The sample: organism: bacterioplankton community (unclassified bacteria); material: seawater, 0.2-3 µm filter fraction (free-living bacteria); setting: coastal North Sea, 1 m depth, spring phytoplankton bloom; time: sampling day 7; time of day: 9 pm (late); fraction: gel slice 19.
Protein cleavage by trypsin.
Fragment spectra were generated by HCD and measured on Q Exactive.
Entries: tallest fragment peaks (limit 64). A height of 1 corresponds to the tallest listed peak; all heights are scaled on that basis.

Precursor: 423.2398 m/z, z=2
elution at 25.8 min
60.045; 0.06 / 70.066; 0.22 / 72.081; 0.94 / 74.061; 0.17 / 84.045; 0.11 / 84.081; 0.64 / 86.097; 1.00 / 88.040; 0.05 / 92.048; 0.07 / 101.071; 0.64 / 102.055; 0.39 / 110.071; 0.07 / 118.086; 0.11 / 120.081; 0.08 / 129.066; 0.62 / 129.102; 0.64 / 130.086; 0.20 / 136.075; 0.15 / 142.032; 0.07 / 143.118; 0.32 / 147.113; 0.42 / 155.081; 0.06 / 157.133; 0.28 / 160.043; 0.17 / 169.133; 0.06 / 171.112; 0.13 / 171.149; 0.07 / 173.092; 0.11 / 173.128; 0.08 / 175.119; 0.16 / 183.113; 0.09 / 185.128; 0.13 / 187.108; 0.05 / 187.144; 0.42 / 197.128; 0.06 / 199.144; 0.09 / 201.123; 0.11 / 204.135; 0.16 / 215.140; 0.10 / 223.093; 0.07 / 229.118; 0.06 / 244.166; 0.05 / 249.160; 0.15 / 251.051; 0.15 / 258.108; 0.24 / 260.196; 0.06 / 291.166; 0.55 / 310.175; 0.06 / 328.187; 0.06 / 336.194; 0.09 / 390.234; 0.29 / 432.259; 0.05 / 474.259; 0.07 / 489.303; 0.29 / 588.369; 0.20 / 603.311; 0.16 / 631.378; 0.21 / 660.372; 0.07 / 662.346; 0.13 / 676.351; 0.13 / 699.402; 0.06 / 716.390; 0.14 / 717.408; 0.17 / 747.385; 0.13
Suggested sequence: GAEVVVSGK
Match probability: 99%
Runners-up: none close
Modifications: none; Formula: C36H64N10O13; Precursor error: -0.5 ppm; Intensity explained: 52%; Bonds covered: 7 of 8; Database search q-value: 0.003; Precursor neutral mass: 844.465 Da
Ions assigned: 147.113 [y1] | 204.135 [y2] | 291.166 [y3] | 390.234 [y4] | 489.303 [y5] | 588.369 [y6] | 717.408 [y7] | 129.066 [b2] | 258.108 [b3] | 129.102 [y1-18] | 130.086 [y1-17] | 187.108 [y2-17] | 699.402 [y7-18] | 101.071 [a2] | 310.175 [internal EVV-18] | 328.187 [internal EVV] | 60.045 [imm. S] | 72.081 [imm. V] | 84.045 [imm. E-18] | 84.081 [imm. K-17] | 102.055 [imm. E]